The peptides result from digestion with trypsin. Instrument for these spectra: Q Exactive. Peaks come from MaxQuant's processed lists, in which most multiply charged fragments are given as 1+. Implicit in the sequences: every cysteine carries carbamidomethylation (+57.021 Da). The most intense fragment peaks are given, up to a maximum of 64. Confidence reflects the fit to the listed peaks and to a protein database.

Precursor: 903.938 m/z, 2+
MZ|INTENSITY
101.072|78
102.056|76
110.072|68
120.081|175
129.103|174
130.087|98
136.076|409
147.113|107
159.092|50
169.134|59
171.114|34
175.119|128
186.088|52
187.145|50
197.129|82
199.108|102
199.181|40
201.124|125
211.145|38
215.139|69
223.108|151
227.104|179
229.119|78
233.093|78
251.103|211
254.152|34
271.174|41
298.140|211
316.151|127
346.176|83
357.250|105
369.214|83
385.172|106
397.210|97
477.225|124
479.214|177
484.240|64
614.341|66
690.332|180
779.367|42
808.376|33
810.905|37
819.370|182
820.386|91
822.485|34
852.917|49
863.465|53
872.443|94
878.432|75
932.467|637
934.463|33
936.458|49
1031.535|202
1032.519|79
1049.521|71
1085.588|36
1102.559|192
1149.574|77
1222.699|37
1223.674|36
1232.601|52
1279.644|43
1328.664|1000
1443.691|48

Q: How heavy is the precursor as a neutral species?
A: Mass (neutral) 1805.861 Da, computed as (m/z − 1.00728) × 2.

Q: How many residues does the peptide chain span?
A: Peptide length = 16 residues.

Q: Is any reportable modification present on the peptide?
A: Nope.

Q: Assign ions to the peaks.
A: y1 at 175.12, y4 at 477.23, y6 at 690.33, y8 at 932.47, y9 at 1031.54, y10 at 1102.56, y12 at 1328.66, y13 at 1443.69, b2 at 251.10, b4 at 479.21, b2-H2O at 233.09, b3-H2O at 346.18, a2 at 223.11, internal-AV at 171.11, internal-PE-CO at 199.11, internal-SL at 201.12, internal-PE at 227.10, internal-LD at 229.12, internal-PEA at 298.14, internal-SLD at 316.15, internal-PEAV at 397.21, imm. E at 102.06, imm. Y at 136.08

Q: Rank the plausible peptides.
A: YSLDPEAVLENVACAR
Posterior probability: 99%

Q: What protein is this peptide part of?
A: DNA repair protein RAD51 homolog (Tb11.01.0360, Q384K0), residues 211 to 226.

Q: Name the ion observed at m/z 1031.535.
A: Peak at m/z 1031.535, assigned y9: the last 9 residues (VLENVACAR), charge 1+.